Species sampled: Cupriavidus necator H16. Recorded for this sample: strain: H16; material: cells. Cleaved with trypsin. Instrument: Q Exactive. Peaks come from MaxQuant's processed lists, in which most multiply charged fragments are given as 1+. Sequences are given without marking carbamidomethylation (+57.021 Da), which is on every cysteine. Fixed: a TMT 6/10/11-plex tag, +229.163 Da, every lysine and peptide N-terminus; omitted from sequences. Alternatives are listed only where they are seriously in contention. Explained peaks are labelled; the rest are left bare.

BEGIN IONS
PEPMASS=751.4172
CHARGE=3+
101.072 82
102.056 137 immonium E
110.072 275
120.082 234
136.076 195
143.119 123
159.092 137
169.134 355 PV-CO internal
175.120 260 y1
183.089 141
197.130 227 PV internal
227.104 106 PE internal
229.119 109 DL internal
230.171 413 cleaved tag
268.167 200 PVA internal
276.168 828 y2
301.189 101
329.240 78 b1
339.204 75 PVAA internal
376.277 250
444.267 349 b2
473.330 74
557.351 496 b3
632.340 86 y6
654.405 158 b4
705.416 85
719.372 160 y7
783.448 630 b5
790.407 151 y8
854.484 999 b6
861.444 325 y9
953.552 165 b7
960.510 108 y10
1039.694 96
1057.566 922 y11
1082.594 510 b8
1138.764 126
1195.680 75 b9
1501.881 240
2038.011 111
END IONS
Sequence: VDLPEAVEIPVAASAIGDTR
P(correct): 99%
Modifications: only the fixed ones; Formula: C96[13C]4H167N24[15N]O33; Calculated monoisotopic mass: 2251.2263 Da; Error: +1.6 ppm; Share of listed intensity explained: 78%; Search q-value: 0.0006; Source protein: UDP-3-O-acyl-N-acetylglucosamine deacetylase (lpxC, Q0K6N1); Observed mass: 2251.230 Da; Residues whose order the peaks leave open: A15-D18